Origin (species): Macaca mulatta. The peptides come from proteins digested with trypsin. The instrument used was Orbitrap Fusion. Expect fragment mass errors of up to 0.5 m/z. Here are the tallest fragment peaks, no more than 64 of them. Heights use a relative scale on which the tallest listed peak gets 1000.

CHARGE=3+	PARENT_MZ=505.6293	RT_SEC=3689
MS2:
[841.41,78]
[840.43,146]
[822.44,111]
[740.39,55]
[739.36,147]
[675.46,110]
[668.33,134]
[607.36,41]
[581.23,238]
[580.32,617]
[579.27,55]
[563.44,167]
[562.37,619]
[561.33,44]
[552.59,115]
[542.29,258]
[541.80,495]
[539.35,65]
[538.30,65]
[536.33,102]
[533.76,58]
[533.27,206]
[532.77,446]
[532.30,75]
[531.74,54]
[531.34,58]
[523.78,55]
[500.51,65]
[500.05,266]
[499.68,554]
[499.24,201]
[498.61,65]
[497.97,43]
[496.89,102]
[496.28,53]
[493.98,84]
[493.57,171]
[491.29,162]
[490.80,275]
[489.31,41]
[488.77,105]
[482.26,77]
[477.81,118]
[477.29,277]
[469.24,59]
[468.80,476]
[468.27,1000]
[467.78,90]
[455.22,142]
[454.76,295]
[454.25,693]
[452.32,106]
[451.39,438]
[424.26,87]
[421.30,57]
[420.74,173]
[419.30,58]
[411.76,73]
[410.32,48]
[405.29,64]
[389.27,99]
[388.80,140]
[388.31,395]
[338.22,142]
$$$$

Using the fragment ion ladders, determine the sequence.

Since the precursor at m/z 505.6293 has charge 3+, its neutral mass is 1513.866 Da.

y ions read from the C-terminal end; the starting point is water plus a proton (19.018):
y1 451.39: +432.37 = K(+304.21)
y2 580.32: +128.93 = E
y4 840.43: +260.11 = a gap consistent with E + M, or F + L/I, or L/I + M(+15.99), or P + Y
What remains between the final y ion and the whole peptide (MH+)? 674.44 = a gap, left open

The b ladder begins at 1.007 (a proton) and is read from the N-terminus:
b 562.37: +561.36 = a gap consistent with A + W, or C(+57.02) + P, or E + Q, or R + T, after taking off the terminal +304.21
b 822.44: +260.07 = a gap consistent with E + M, or F + L/I, or L/I + M(+15.99), or P + Y
Subtract the last b ion from the whole peptide (MH+, less water): 674.42 = a gap, left open

Across the two ladders, b 562.37 to the complement of y 840.43: 113.08 = L/I
Across the two ladders, b 822.44 to the complement of y 840.43: 146.99 = possibly F, or M(+15.99)
Across the two ladders, b 822.44 to the complement of y 580.32: 113.12 = L/I

Putting the steps together: [561.36]L[146.99]LEK(tmtpro). This is not a full sequence. Read L as L or I.

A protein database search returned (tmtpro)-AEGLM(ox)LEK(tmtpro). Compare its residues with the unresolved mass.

Gap 561.36 -> (tmtpro)-AEG (561.308)
Gap 146.99 -> M(ox) (147.035)
Whole peptide: calculated 1513.867 Da, measured 1513.866.

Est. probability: 90%
Explained peaks:
338.22 → b4^2
420.74 → y4^2
451.39 → y1
452.32 → y1 iso1
468.27 → b6^2
477.29 → y5^2 or a2
499.68 → p-H2O^3
532.77 → b7^2
562.37 → b3
563.44 → b3 iso1
580.32 → y2
581.23 → y2 iso1
675.46 → b4 or y3-H2O
822.44 → b5
840.43 → y4
841.41 → y4 iso1